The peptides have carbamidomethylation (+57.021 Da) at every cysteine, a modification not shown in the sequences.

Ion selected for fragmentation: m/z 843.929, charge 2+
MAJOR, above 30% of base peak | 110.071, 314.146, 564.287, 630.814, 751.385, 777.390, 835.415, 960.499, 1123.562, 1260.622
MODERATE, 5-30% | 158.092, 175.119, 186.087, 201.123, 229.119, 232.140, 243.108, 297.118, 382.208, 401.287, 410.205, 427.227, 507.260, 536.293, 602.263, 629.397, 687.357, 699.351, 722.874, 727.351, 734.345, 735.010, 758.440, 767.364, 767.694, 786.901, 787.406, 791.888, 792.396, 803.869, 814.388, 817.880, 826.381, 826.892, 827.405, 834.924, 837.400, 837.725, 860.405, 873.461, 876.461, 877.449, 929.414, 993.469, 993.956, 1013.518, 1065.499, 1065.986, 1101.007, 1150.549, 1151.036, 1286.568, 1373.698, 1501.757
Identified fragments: {"175.119": "y1 +R", "401.287": "y3 +II", "629.397": "y5 +VE", "758.440": "y6 +E", "873.461": "y7 +D", "960.499": "y8 +S", "1123.562": "y9 +Y", "1260.622": "y10 +H", "630.814": "y10++", "1373.698": "y11 +L", "687.357": "y11++", "722.874": "y12++ +A", "1501.757": "y13 +G", "751.385": "y13++", "786.901": "y14++ +A", "186.087": "b2 +NA", "243.108": "b3 +G", "314.146": "b4 +A", "427.227": "b5 +L", "564.287": "b6 +H", "727.351": "b7 +Y", "814.388": "b8 +S", "929.414": "b9 +D", "1286.568": "b12 +EVE", "297.118": "b4-NH3", "410.205": "b5-NH3", "158.092": "a2", "536.293": "a6", "699.351": "a7", "834.924": "precursor-H2O++", "835.415": "precursor-NH3++", "201.123": "EV-CO internal", "229.119": "EV internal", "110.071": "imm(H)", "787.406": "y14++ iso1"}
Leading candidate: NAGALHYSDEVEIIR
Estimated probability: 99%
Alternative assignments: none close
Mods: none
Molecular formula: C73H115N21O25
Calculated mass: 1685.8373 Da
Intensity explained: 73%
Source protein: Collagen alpha-1(VI) chain (Col6a1, D3ZUL3)
Residues: 95-109
Taxon: Rattus norvegicus
Observed mass: 1685.843 Da
Specificity: one end was not made by the enzyme
Order not fixed by the main ion series: V11-E12

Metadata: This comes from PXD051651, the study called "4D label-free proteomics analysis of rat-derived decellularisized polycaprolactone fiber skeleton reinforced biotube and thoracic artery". Material from Rattus norvegicus was analysed. Recorded for this sample: material: decellularized polycaprolactone fiber reinforced biotube. The proteins had been digested by trypsin. For these measurements the instrument was Orbitrap Fusion and fragmentation was done by HCD.